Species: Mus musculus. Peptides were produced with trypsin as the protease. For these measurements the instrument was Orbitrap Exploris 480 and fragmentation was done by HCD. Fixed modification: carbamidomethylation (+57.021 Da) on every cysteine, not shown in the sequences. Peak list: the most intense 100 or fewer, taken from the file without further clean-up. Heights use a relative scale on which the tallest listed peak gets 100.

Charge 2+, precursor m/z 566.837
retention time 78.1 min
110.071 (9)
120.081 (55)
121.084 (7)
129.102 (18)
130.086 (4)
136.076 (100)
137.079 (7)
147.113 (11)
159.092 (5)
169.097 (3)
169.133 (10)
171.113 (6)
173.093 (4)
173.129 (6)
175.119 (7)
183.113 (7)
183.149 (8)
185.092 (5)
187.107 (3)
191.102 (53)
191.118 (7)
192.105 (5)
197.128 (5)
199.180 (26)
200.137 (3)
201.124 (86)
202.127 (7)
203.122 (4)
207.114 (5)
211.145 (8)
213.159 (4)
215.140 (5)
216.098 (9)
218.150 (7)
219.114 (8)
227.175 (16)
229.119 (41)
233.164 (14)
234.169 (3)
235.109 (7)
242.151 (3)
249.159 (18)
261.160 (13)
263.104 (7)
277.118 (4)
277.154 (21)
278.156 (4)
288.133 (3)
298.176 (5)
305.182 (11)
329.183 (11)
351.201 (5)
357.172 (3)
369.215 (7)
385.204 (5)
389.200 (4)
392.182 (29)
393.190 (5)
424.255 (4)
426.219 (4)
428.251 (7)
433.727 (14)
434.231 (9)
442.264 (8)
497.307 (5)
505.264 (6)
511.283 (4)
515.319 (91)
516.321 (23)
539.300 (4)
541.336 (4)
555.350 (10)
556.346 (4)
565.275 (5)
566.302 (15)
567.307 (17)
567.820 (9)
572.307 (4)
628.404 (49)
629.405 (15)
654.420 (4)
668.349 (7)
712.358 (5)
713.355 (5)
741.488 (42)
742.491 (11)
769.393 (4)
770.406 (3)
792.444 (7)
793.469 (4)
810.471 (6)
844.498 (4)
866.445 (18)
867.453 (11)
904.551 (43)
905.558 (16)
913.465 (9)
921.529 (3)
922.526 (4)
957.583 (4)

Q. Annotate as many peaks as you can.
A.
y1 +K	147.113
y2 +A	218.150
y3 +S	305.182
y5 +PL	515.319
y6 +I	628.404
y7 +L	741.488
y8 +Y	904.551
b2 +DL	229.119
b3 +Y	392.182
b4 +L	505.264
y1-18	129.102
y1-17	130.086
y2-18	200.137
y5-18	497.307
y5-18^2	249.159
b7-18	810.471
a2	201.124
IP-28 internal	183.149
LI-28 internal	199.180
IP internal	211.145
LI internal	227.175
LY internal	277.154
PLS internal	298.176
PLSA internal	369.215
imm. Y	136.076
imm. Y M+1	137.079
a2 M+1	202.127
LY internal M+1	278.156
y5 M+1	516.321
y6 M+1	629.405
y7 M+1	742.491
y8 M+1	905.558

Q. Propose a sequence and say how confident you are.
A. DLYLIPLSAK (prob. 0.99)

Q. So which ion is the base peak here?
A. Assignment for m/z 136.076: imm. Y, i.e. the immonium ion of tyrosine.

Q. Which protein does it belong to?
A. Death-inducer obliterator 1 (Dido1, Q8C9B9), residues 1153 to 1162.

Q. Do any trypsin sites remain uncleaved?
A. Zero.

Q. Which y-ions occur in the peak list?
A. y1, y2, y3, y5, y6, y7 and y8.